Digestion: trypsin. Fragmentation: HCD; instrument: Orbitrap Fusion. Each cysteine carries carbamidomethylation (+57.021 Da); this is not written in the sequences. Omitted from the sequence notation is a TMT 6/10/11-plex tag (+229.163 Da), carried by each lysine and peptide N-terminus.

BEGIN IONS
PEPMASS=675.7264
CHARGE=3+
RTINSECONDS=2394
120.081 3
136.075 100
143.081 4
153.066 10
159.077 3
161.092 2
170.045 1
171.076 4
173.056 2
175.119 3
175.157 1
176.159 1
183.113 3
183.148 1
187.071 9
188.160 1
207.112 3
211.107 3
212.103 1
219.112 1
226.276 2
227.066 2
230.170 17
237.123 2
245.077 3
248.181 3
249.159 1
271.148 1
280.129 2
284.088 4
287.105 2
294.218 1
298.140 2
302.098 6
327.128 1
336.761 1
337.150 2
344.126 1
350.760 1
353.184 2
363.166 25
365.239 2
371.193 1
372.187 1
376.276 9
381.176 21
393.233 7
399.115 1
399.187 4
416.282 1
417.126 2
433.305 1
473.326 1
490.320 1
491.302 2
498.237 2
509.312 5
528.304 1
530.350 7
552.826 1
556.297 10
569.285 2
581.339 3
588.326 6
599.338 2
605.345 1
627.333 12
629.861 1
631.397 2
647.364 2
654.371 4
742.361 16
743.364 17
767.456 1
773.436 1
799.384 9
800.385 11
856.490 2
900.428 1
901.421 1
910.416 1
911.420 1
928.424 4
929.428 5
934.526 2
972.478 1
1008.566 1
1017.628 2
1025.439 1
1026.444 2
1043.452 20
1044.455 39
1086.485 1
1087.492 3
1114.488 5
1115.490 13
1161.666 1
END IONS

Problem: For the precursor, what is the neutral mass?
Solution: A neutral mass of 2024.157 Da follows from (m/z − 1.00728) × 3.

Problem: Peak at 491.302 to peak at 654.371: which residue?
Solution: Delta = 163.069; match: tyrosine (Y) (residue mass 163.063).

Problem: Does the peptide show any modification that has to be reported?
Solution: No modification to report.

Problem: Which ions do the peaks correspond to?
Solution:
376.276: y1+
491.302: y2+
654.371: y3+
767.456: y4+
1008.566: y7+
294.218: b1++
350.760: b2++
416.282: b3++
1017.628: b5+
509.312: b5++
552.826: b6++
1161.666: b7+
581.339: b7++
629.861: b8++
136.075: immonium Y
230.170: whole tag

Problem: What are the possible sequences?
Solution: KIMADSGPIYDK, 99%